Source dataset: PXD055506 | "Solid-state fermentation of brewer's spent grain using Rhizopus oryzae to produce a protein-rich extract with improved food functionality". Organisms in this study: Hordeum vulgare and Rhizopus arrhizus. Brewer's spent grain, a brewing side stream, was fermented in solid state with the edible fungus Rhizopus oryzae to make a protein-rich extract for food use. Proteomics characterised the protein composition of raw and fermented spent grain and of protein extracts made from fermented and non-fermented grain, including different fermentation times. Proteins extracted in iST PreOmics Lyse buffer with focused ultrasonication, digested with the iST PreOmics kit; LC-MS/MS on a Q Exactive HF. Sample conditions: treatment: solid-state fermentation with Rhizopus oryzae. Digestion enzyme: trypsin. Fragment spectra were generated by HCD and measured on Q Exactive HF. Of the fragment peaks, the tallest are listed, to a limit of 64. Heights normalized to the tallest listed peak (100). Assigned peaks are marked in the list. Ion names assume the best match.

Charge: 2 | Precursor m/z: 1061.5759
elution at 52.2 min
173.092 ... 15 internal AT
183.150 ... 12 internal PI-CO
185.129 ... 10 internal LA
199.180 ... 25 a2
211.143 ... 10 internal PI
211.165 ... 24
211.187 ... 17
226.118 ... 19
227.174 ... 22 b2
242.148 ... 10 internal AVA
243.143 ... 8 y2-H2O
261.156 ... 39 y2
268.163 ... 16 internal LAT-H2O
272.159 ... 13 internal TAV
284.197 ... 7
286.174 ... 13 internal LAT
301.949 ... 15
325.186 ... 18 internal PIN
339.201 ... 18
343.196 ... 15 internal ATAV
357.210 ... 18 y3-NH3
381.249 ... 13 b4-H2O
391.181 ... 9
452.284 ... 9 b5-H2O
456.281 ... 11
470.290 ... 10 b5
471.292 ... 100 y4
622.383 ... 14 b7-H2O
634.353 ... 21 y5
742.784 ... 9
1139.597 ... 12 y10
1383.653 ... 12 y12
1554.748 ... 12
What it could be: {"ILATAVAVEDSFASLYPINK": 0.90}
Chemical formula: C98H156N22O30
Mass error: +0.7 ppm
Explained intensity: 76%
Bonds covered: 7 of 19
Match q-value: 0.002
Measured neutral mass: 2121.137 Da
Order not shown by the fragments: A3-A5, V6-V8, E9-D10, S11-L15, P17-I18, N19-K20